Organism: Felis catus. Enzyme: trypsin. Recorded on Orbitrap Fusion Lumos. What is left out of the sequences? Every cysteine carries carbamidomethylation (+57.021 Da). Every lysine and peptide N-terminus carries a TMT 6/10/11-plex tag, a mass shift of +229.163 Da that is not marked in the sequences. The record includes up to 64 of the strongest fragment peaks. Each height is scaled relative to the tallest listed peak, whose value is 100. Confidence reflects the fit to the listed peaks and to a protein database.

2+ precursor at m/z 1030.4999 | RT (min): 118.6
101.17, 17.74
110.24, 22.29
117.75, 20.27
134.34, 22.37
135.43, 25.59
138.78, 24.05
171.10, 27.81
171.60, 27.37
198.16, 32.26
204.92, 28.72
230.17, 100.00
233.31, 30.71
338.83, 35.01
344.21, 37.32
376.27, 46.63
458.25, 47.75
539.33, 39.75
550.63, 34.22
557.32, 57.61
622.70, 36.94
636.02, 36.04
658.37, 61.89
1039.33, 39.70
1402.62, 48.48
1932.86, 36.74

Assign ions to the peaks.
y1+ +K: 376.27
y2+ +Y: 539.33
y9+: 1402.62
b1+ +N: 344.21
b2+ +N: 458.25
b3+ +V: 557.32
b4+ +T: 658.37
intact tag: 230.17

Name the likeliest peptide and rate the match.
NNVTPDMMEEMYK
Conf.: 99%

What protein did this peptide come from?
Large ribosomal subunit protein uL18 (RPL5, A0ABI7XNL3), residues 303 to 315.

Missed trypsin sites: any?
No missed cleavages.

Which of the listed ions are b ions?
b1, b2, b3 and b4.